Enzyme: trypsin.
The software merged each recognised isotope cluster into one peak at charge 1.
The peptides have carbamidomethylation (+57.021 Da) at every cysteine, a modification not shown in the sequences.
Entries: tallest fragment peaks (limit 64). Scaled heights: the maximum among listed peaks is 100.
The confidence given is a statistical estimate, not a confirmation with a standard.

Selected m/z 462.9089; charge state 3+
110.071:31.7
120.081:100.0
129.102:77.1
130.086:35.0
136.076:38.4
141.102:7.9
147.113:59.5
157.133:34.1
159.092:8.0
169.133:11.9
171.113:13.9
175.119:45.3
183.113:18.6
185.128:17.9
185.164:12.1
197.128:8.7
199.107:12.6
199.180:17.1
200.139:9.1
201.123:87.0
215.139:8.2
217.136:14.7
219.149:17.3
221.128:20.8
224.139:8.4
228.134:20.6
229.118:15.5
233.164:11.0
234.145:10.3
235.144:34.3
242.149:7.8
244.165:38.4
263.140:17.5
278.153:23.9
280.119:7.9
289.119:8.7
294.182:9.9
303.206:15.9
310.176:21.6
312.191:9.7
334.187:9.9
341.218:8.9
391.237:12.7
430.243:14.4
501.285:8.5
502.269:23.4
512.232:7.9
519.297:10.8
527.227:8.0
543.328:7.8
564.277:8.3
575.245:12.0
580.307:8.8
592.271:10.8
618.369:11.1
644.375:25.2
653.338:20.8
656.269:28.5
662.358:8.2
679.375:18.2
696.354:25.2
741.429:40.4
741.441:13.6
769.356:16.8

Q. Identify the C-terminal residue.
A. Lysine, symbol K.

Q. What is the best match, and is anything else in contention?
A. M[Oxidation]IHEELVQLMK
Chance of being right: 0.99

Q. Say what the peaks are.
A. immonium H (110.071) | y1-H2O (129.102) | y1-NH3 (130.086) | y1 (147.113) | b2-CH4SO (197.128) | y2 (278.153) | b3-CH4SO (334.187) | y3 (391.237) | y4-H2O (501.285) | y4-NH3 (502.269) | y4 (519.297) | b4 (527.227) | b5-CH4SO (592.271) | y5 (618.369) | b5 (656.269) | b6 (769.356)

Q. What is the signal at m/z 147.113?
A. The ion at m/z 147.113 is y1, corresponding to the last residue (K), charge 1+.

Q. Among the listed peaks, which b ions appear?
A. b4, b5 and b6.